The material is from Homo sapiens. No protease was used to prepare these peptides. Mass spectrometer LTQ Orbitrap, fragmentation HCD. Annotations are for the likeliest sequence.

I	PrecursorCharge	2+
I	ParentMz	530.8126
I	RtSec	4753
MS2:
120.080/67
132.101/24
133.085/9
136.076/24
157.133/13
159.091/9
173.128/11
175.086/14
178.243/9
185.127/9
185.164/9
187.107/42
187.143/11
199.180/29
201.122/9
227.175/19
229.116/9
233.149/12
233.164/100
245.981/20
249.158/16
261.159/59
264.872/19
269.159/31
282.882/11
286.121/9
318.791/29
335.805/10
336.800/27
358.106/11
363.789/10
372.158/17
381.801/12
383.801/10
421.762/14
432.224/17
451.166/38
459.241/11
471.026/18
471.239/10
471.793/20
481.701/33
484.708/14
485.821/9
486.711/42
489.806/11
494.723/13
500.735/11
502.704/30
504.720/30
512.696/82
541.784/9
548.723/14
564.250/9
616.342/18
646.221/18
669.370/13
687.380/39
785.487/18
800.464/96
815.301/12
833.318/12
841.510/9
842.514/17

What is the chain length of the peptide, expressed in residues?
Number of residues: 9.

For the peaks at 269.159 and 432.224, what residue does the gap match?
It works out to 163.065, which fits tyrosine (Y) (residue mass 163.063).

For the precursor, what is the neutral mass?
1059.611 Da, i.e. (m/z − 1.00728) × 2.

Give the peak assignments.
120.080 = imm(F); 132.101 = y1; 136.076 = imm(Y); 233.164 = a2; 261.159 = b2; 269.159 = y2; 432.224 = y3; 616.342 = y5; 687.380 = y6; 800.464 = y7

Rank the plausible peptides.
FILAAIYHL - confident

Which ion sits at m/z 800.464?
It is y7 at m/z 800.464: the last 7 residues (LAAIYHL), charge 1+.

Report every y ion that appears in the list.
y1, y2, y3, y5, y6 and y7.

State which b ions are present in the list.
b2.

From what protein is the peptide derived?
Unconventional myosin-XVIIIa (MYO18A, Q92614), residues 664 to 672.